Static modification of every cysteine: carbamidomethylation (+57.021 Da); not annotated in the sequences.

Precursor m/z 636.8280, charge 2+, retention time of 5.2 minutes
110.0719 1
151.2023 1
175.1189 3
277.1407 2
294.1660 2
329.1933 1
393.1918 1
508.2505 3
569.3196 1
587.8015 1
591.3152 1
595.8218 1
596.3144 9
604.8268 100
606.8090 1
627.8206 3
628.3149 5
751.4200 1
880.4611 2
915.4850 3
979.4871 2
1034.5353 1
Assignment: HRISKEEAM[Oxidation]R
Assignment confidence: good
Calculated mass: 1271.6405 Da; Precursor error: +0.8 ppm; From protein: Large ribosomal subunit protein uL5 (RPL11, P62913); Taxon: Homo sapiens; Neutral mass: 1271.641 Da
Ion assignments: immonium H (110.0719), y1 (175.1189), b2-NH3 (277.1407), b2 (294.1660), y3-CH4SO (329.1933), y3 (393.1918), p-CH4SO++ (604.8268), p-H2O++ (627.8206), p-NH3++ (628.3149), b6 (751.4200), b7 (880.4611), y8-CH4SO (915.4850), y8 (979.4871), b9-CH4SO (1034.5353)

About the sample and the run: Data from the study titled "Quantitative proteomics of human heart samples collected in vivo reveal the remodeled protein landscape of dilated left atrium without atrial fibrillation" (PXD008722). Material from Homo sapiens was analysed. Sample details: material: right atrium biopsy; clinical group: mitral valve regurgitation; fraction: 6. Proteolytic enzyme: trypsin. How were the spectra acquired? On Q Exactive, using HCD.